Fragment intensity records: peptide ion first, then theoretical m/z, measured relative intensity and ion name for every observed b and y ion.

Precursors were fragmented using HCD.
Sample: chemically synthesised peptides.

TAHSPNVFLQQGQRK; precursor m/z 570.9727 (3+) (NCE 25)
147.1128/29 (y1)
173.0921/93 (b2)
244.6506/22 (y4^2+)
310.1510/311 (b3)
354.1772/45 (b7^2+)
372.7092/31 (y6^2+)
397.1830/179 (b4)
427.7114/63 (b8^2+)
429.2512/93 (y7^2+)
484.2534/42 (b9^2+)
488.2939/189 (y4)
502.7854/42 (y8^2+)
608.2787/29 (b6)
616.3525/236 (y5)
657.8675/689 (y11^2+)
701.3835/1000 (y12^2+)
707.3471/143 (b7)
744.4111/261 (y6)
769.9130/498 (y13^2+)
854.4155/172 (b8)
857.4952/126 (y7)
967.4996/30 (b9)

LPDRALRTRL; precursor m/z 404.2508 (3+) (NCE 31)
132.1019/173 (y1)
211.1441/60 (b2)
273.1795/40 (y4^2+)
288.2030/67 (y2)
326.1711/87 (b3)
329.7216/61 (y5^2+)
365.2401/153 (y6^2+)
389.2507/239 (y3)
411.7509/81 (b7^2+)
443.2907/252 (y7^2+)
462.2747/112 (b8^2+)
500.8042/262 (y8^2+)
540.3253/773 (b9^2+)
549.3306/1000 (y9^2+)

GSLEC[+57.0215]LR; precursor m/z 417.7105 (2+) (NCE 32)
145.0608/80 (b2)
175.1190/149 (y1)
258.1448/15 (b3)
288.2030/77 (y2)
345.6838/32 (y5^2+)
387.1874/3 (b4)
448.2337/502 (y3)
577.2762/1000 (y4)
690.3604/347 (y5)
777.3923/4 (y6)

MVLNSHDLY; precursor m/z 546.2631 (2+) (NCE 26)
182.0812/171 (y1)
231.1162/534 (b2)
295.1652/24 (y2)
344.2002/50 (b3)
399.1842/77 (b7^2+)
431.2087/61 (y7^2+)
455.7262/40 (b8^2+)
458.2432/8 (b4)
480.7429/21 (y8^2+)
545.2752/4 (b5)
547.2511/43 (y4)
634.2831/90 (y5)
682.3341/9 (b6)
748.3260/227 (y6)
797.3610/101 (b7)
861.4101/1000 (y7)
910.4451/166 (b8)
960.4785/199 (y8)